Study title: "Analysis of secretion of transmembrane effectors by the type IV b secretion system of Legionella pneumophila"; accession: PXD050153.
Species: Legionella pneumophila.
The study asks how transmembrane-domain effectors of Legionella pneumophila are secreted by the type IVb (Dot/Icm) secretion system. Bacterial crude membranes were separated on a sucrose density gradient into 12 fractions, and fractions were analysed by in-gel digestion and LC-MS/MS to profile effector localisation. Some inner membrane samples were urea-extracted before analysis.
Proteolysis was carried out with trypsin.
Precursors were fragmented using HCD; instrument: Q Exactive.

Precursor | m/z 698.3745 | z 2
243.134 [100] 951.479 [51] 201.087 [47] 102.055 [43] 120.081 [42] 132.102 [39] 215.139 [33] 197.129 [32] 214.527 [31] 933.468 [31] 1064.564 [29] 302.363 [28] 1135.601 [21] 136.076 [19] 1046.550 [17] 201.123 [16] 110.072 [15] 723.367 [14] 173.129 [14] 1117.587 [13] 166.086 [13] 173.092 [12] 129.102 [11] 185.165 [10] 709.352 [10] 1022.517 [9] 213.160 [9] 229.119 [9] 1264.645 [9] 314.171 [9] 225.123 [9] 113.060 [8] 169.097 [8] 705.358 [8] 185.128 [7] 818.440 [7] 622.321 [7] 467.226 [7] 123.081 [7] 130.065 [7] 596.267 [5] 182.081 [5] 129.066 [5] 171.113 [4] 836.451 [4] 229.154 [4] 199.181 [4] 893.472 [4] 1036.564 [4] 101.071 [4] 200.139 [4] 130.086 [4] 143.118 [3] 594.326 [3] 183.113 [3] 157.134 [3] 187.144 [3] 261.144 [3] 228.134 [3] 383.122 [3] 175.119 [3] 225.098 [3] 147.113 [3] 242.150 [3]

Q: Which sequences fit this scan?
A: EILEHTLDLAEL
How sure: high, 99%

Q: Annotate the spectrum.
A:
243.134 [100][b2] 951.479 [51][b8] 201.087 [47][int(AE)] 102.055 [43][a1] 120.081 [42][unknown] 132.102 [39][y1] 215.139 [33][a2] 197.129 [32][unknown] 214.527 [31][unknown] 933.468 [31][b8-H2O] 1064.564 [29][b9] 302.363 [28][unknown] 1135.601 [21][b10] 136.076 [19][unknown] 1046.550 [17][b9-H2O] 201.123 [16][int(LD-CO)] 110.072 [15][immonium H] 723.367 [14][b6] 173.129 [14][unknown] 1117.587 [13][b10-H2O] 166.086 [13][unknown] 173.092 [12][int(AE-CO)] 129.102 [11][unknown] 185.165 [10][unknown] 709.352 [10][unknown] 1022.517 [9][y9-H2O] 213.160 [9][unknown] 229.119 [9][int(LD)] 1264.645 [9][b11] 314.171 [9][y3-H2O] 225.123 [9][b2-H2O] 113.060 [8][unknown] 169.097 [8][unknown] 705.358 [8][b6-H2O] 185.128 [7][int(LA)] 818.440 [7][b7-H2O] 622.321 [7][b5] 467.226 [7][int(HTLD)] 123.081 [7][unknown] 130.065 [7][unknown] 596.267 [5][unknown] 182.081 [5][unknown] 129.066 [5][unknown] 171.113 [4][unknown] 836.451 [4][b7] 229.154 [4][unknown] 199.181 [4][unknown] 893.472 [4][y8-H2O] 1036.564 [4][a9] 101.071 [4][unknown] 200.139 [4][unknown] 130.086 [4][unknown] 143.118 [3][unknown] 594.326 [3][a5] 183.113 [3][unknown] 157.134 [3][int(LA-CO)] 187.144 [3][unknown] 261.144 [3][y2] 228.134 [3][unknown] 383.122 [3][unknown] 175.119 [3][unknown] 225.098 [3][unknown] 147.113 [3][unknown] 242.150 [3][unknown]

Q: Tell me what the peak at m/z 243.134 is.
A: What appears at m/z 243.134 is b2, namely the first 2 residues (EI), charge 1+.

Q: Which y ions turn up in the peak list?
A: y1 and y2.